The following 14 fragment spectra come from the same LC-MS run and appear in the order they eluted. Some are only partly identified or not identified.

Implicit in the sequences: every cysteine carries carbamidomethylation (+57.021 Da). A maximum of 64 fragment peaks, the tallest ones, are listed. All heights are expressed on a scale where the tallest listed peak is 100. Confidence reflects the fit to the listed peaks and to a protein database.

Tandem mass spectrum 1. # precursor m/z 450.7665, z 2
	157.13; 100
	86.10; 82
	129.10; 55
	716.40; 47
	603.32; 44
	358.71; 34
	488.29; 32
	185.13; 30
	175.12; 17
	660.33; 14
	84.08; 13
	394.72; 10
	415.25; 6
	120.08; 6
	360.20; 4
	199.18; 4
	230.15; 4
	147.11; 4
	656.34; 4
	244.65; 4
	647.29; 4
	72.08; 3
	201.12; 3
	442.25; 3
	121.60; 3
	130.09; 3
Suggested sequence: AIIDKNAR - 95%
Fragment ions:
ion	m/z
immonium K-NH3	84.08
immonium L/I	86.10
a2	157.13
y1	175.12
b2	185.13
y4++	244.65
y6++	358.71
y3	360.20
y7++	415.25
p-NH3++	442.25
y4	488.29
y5	603.32
y6	716.40

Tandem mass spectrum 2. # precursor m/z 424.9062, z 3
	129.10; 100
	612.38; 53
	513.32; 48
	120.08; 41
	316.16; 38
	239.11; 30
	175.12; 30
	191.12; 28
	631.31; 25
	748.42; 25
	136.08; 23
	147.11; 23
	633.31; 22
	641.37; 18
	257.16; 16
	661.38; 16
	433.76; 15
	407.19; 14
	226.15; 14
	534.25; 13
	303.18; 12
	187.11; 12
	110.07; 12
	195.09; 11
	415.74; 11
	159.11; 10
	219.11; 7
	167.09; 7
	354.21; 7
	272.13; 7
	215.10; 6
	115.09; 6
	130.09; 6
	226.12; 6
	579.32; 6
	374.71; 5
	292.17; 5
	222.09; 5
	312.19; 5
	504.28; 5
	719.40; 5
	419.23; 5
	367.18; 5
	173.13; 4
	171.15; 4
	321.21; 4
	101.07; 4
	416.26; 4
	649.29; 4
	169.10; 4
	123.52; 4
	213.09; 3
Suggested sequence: YKDPKQPLGAR - 95%
Fragment ions:
ion	m/z
immonium Q	101.07
immonium Y	136.08
y1	175.12
y5++	257.16
b2	292.17
y3	303.18
internal-PKQ	354.21
b3	407.19
y4	416.26
y8++	433.76
y5	513.32
y6	641.37

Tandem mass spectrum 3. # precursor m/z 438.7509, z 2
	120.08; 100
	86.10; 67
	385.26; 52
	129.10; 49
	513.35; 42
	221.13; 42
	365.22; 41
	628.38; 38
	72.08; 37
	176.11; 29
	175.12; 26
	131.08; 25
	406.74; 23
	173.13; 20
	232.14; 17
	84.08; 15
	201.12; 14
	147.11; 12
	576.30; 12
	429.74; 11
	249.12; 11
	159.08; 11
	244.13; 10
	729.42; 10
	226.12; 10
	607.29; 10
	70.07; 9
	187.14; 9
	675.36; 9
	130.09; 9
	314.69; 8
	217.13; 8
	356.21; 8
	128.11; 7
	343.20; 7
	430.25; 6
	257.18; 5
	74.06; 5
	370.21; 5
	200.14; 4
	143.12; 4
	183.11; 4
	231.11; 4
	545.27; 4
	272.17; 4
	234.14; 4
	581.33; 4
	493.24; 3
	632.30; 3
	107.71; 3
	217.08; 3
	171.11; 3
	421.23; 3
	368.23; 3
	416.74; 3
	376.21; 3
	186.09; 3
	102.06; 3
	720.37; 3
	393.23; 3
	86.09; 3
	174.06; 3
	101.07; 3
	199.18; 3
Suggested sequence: FTDKPLR - 70%; something unlisted - 30%
Fragment ions:
ion	m/z
immonium P	70.07
immonium T	74.06
immonium K-NH3	84.08
immonium L/I	86.10
immonium F	120.08
y1	175.12
internal-TD	217.08
a2	221.13
b2-H2O	231.11
internal-DK	244.13
b2	249.12
y4++	257.18
y5++	314.69
y6-H2O++	356.21
y6++	365.22
y3-NH3	368.23
y3	385.26
p-H2O++	429.74
y4	513.35
y5	628.38
y6	729.42

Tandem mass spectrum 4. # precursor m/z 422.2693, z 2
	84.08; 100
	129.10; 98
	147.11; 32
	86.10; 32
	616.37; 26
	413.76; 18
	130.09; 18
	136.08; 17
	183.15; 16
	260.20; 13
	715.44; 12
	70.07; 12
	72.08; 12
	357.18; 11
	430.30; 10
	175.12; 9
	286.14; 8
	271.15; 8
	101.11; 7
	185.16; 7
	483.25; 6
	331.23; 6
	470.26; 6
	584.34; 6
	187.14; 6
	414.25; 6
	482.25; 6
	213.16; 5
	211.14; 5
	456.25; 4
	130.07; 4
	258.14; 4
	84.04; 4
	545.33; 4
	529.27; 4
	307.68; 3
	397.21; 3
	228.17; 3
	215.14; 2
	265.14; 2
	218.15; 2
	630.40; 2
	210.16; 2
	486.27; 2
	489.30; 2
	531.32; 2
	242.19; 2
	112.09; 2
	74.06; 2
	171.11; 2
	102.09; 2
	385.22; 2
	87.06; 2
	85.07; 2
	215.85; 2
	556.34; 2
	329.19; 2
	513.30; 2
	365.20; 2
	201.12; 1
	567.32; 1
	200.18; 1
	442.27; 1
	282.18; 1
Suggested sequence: KVGEVIAK - 65%; KVLQDLK - 20%; KVNELIK - 10%
Different peptides fit this precursor.
Fragment ions (top candidate):
ion	m/z
immonium V	72.08
immonium E-H2O	84.04
immonium K-NH3	84.08
immonium L/I	86.10
a1	101.11
y1-H2O	129.10
y1-NH3	130.09
y1	147.11
a2	200.18
y2-NH3	201.12
b2-H2O	210.16
b2-NH3	211.14
y2	218.15
b2	228.17
internal-VGE	286.14
y3	331.23
b4-NH3	397.21
p-NH3++	413.76
y4	430.30
b5	513.30
y6	616.37
y7	715.44

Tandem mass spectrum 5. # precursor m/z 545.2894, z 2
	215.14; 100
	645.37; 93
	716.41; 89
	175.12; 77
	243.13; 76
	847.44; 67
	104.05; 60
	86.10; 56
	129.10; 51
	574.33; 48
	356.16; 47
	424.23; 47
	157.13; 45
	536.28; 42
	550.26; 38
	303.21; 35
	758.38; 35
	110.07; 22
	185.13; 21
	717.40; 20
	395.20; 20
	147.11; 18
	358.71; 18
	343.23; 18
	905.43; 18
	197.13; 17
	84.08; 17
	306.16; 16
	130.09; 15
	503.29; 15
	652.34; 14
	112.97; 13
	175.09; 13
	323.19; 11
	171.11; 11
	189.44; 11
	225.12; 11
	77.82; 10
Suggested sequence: ELMAAAAEKR - 95%
Fragment ions:
ion	m/z
immonium K-NH3	84.08
immonium L/I	86.10
immonium M	104.05
y1	175.12
a2	215.14
b2-H2O	225.12
b2	243.13
y2	303.21
y6++	323.19
b3-H2O	356.16
y7++	358.71
y8++	424.23
y4	503.29
p-H2O++	536.28
y5	574.33
y6	645.37
y7	716.41
y8	847.44

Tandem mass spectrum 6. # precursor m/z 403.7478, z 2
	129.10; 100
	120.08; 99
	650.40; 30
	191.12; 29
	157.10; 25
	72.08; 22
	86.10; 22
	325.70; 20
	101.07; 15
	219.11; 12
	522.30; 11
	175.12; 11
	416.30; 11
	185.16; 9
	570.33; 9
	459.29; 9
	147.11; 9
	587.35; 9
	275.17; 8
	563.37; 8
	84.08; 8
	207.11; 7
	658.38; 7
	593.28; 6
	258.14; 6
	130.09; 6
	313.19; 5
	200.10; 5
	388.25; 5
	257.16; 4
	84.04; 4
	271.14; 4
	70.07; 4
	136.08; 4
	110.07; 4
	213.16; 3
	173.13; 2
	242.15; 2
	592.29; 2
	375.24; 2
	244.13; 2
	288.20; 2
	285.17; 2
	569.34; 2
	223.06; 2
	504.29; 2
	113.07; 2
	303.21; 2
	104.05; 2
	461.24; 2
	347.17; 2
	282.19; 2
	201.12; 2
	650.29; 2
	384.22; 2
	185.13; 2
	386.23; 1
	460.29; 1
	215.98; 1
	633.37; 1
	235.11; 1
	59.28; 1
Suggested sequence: GVSFKIR - 85%; something unlisted - 15%
Fragment ions:
ion	m/z
immonium V	72.08
immonium K-NH3	84.08
immonium L/I	86.10
immonium F	120.08
a2	129.10
b2	157.10
y1	175.12
internal-SF-CO	207.11
internal-SF	235.11
b3	244.13
y4++	282.19
y2	288.20
y5++	325.70
y6++	375.24
y3	416.30
y4	563.37
y5-NH3	633.37
y5	650.40

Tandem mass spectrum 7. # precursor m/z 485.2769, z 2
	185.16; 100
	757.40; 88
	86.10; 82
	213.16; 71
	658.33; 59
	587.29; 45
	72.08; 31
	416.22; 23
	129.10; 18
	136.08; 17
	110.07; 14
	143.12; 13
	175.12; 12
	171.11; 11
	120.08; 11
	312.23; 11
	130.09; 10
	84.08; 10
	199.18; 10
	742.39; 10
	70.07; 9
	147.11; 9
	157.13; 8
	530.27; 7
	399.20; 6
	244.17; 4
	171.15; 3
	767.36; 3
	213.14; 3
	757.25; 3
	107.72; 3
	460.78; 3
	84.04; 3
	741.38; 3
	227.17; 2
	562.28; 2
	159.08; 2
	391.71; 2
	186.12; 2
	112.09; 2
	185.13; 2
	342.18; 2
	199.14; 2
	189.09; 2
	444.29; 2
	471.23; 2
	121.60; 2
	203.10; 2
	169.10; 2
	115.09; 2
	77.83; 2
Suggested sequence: not identified

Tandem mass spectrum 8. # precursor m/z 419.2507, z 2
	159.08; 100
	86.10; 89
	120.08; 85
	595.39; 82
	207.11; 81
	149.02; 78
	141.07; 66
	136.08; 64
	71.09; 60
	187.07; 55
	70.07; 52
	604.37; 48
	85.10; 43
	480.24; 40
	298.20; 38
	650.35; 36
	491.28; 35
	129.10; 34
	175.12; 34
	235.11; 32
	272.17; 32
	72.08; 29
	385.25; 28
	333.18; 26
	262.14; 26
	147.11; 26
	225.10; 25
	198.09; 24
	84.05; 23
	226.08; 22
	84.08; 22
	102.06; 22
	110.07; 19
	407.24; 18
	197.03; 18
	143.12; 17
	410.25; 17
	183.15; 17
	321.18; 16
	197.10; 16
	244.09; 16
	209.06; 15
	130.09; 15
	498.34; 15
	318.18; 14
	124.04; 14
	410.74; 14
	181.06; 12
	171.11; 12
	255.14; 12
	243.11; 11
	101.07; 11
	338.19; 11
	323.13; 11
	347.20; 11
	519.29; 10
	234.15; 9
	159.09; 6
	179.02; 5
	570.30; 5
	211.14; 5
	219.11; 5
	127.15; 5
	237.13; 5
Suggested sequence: QNPLLPR - 80%; something unlisted - 20%
Fragment ions:
ion	m/z
immonium P	70.07
immonium Q-NH3	84.05
immonium L/I	86.10
a1	101.07
y1	175.12
b2-H2O	225.10
b2-NH3	226.08
b2	243.11
y2-NH3	255.14
y2	272.17
y5++	298.20
b3-NH3	323.13
y3	385.25
p-H2O++	410.25
y4	498.34
y5	595.39

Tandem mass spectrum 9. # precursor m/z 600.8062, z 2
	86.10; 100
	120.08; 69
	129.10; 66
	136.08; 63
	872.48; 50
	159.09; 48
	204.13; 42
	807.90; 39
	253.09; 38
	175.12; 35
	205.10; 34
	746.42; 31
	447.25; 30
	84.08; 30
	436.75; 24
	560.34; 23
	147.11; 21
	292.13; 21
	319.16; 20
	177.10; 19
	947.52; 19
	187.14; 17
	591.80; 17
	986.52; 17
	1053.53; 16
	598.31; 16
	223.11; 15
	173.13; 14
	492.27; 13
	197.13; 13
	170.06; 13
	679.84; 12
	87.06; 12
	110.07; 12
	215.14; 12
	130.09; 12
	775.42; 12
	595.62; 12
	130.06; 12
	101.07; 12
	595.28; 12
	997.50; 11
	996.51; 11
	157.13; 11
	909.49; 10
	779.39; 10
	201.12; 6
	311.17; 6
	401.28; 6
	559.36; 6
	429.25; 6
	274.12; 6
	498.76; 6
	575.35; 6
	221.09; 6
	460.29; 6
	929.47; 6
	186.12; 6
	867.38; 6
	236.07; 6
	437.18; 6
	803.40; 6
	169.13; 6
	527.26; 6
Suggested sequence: FGTYWVKDGK - 85%; something unlisted - 15%
Fragment ions:
ion	m/z
immonium K-NH3	84.08
immonium F	120.08
y1-H2O	129.10
y1-NH3	130.09
immonium Y	136.08
y1	147.11
immonium W	159.09
a2	177.10
y2-H2O	186.12
y2	204.13
b2	205.10
y3	319.16
y4-H2O	429.25
y4	447.25
y8++	498.76
p-H2O++	591.80
y8	996.51
b8	997.50
y9	1053.53

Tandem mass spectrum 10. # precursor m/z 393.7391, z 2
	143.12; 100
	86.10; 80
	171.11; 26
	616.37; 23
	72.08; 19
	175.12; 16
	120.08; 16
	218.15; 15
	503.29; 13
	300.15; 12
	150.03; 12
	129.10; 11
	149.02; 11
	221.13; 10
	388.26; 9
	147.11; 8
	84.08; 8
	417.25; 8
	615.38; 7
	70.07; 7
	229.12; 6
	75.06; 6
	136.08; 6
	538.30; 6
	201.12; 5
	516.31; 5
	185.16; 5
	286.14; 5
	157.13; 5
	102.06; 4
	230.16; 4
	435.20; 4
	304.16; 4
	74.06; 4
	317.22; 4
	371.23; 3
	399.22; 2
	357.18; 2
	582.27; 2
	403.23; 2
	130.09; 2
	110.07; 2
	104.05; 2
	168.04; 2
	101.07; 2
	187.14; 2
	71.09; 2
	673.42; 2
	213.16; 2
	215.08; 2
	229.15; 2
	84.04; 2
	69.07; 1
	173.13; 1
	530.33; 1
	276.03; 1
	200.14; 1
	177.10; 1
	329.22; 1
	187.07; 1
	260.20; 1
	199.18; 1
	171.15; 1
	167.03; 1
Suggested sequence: GIIDAVAK - 95%
Fragment ions:
ion	m/z
immonium V	72.08
immonium K-NH3	84.08
immonium L/I	86.10
y1-H2O	129.10
y1-NH3	130.09
a2	143.12
y1	147.11
b2	171.11
internal-DA	187.07
y2-H2O	200.14
y2-NH3	201.12
y2	218.15
internal-ID	229.12
internal-DAV	286.14
internal-IDA	300.15
y3	317.22
internal-DAVA	357.18
y4-NH3	371.23
y4	388.26
b4	399.22
y5	503.29
y6	616.37

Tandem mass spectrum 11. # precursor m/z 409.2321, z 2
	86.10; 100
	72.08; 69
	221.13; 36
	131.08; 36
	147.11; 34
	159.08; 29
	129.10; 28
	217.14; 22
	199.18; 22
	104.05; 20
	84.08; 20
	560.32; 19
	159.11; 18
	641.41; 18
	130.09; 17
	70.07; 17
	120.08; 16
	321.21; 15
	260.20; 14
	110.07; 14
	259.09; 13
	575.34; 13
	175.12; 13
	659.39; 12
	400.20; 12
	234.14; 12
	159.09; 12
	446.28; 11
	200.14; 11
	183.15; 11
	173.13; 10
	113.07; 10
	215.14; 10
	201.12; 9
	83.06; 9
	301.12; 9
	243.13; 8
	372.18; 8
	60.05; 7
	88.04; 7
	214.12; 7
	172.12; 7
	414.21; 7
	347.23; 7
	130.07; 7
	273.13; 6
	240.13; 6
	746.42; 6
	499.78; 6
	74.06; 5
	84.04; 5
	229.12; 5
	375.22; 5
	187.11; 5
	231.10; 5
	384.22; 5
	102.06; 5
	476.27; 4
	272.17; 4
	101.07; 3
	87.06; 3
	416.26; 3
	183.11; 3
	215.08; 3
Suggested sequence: ASVNWLK - 95%
Fragment ions:
ion	m/z
immonium S	60.05
immonium V	72.08
immonium K-NH3	84.08
immonium L/I	86.10
immonium N	87.06
y1-H2O	129.10
y1-NH3	130.09
a2	131.08
y1	147.11
b2	159.08
immonium W	159.09
internal-SV-CO	159.11
internal-SV	187.11
internal-VN	214.12
b3-H2O	240.13
y2	260.20
internal-VNW	400.20
internal-NWL	414.21
y3	446.28
y4	560.32
y5	659.39
y6	746.42

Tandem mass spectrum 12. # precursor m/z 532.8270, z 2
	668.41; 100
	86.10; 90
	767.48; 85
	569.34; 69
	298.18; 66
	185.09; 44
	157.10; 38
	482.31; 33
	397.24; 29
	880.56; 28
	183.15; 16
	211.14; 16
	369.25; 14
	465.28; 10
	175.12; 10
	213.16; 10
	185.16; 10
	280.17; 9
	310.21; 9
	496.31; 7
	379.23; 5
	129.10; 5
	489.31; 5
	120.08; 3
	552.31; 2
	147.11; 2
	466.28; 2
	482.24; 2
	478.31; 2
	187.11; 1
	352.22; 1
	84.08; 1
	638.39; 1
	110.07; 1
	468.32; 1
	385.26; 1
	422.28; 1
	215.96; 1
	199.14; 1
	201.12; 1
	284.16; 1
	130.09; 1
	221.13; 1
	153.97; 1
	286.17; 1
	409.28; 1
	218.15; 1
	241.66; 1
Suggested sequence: SPILSPVPVR - 35%; something unlisted - 65%
Fragment ions:
ion	m/z
immonium L/I	86.10
a2	157.10
y1	175.12
internal-PI-CO	183.15
b2	185.09
internal-LS	201.12
internal-PI	211.14
b3-H2O	280.17
internal-SPV	284.16
b3	298.18
internal-LSPV	397.24
y9++	489.31
y7	767.48
y8	880.56

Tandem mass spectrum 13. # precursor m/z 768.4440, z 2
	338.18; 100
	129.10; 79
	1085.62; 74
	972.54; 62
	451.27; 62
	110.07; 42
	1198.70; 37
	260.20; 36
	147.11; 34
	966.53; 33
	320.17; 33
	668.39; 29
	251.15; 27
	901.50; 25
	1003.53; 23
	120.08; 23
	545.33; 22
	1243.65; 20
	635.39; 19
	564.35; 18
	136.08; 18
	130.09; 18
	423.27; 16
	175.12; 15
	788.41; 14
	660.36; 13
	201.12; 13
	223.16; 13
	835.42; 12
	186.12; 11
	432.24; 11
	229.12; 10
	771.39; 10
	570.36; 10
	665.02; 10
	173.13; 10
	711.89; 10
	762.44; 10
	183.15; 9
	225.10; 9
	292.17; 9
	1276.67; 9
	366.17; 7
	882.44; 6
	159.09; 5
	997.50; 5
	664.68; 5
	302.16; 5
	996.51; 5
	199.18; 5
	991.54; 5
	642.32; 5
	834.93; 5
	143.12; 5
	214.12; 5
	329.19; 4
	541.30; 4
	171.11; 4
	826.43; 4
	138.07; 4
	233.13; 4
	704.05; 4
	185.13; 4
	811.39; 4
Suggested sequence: HSLLLM(ox)KGSLHKR - 40%; something unlisted - 60%
Fragment ions:
ion	m/z
immonium H	110.07
internal-SL-CO	173.13
y1	175.12
internal-KG	186.12
internal-SL	201.12
internal-LH-CO	223.16
b2	225.10
internal-LH	251.15
b3-H2O	320.17
b3	338.18
a4	423.27
b4	451.27
b5	564.35
y8	972.54
y9	1085.62
y10	1198.70

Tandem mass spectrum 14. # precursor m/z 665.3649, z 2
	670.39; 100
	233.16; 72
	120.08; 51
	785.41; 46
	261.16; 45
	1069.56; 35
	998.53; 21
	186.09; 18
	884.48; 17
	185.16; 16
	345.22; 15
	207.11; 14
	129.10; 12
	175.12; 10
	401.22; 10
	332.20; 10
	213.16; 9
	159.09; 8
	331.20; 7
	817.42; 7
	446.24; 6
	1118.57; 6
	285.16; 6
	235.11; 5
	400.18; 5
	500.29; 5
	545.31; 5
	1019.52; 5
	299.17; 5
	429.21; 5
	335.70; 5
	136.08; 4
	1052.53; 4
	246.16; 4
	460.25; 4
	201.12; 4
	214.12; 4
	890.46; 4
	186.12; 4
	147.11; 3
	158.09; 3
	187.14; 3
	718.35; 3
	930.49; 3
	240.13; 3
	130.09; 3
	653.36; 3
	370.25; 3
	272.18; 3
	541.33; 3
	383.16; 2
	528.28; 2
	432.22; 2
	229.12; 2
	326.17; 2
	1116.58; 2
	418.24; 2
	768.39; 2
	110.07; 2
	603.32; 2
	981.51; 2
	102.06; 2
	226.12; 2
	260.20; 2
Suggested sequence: FLANIDPVDVAR - 80%; something unlisted - 20%
Fragment ions:
ion	m/z
immonium F	120.08
y1-NH3	158.09
y1	175.12
internal-AN	186.09
internal-ID-CO	201.12
internal-ID	229.12
a2	233.16
y2	246.16
b2	261.16
internal-LAN	299.17
internal-IDP	326.17
b3	332.20
y3	345.22
a4	418.24
b4-NH3	429.21
b4	446.24
y4	460.25
y8	884.48
y9-NH3	981.51
y9	998.53
y10-NH3	1052.53
y10	1069.56

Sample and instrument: The protease used was trypsin. Data acquired on Q Exactive HF.